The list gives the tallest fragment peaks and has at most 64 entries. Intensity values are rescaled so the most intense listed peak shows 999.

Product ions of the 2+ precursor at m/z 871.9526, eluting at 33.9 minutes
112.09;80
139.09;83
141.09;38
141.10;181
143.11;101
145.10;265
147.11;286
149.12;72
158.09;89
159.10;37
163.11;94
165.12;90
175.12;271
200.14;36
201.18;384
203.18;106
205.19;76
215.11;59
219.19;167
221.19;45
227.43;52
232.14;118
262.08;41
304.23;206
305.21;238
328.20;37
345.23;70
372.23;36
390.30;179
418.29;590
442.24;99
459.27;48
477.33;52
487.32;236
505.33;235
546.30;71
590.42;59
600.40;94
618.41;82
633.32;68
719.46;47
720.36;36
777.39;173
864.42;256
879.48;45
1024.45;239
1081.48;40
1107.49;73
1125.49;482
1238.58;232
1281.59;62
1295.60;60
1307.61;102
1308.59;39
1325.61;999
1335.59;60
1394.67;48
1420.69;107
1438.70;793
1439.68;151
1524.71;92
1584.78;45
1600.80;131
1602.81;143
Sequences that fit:
1. (+304.21)-VSITC(+71.04)SGSSSNIGR (35%)
Measured neutral mass: 1741.891 Da
Labelled peaks:
immonium R-NH3: 112.09
y1-NH3: 158.09
y1: 175.12
y2-NH3: 215.11
y2: 232.14
tag ion: 305.21
y3-NH3: 328.20
y3: 345.23
y4-NH3: 442.24
y4: 459.27
y5: 546.30
y7: 720.36
y8: 777.39
y9: 864.42
b5: 879.48

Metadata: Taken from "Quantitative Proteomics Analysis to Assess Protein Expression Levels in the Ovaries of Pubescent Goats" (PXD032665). Sample: Capra hircus. Recorded for this sample: strain: Anhui white goat; material: ovary; itraq mix: prepubertal and pubertal ovaries. Digestion protease: trypsin. The instrument was Q Exactive HF.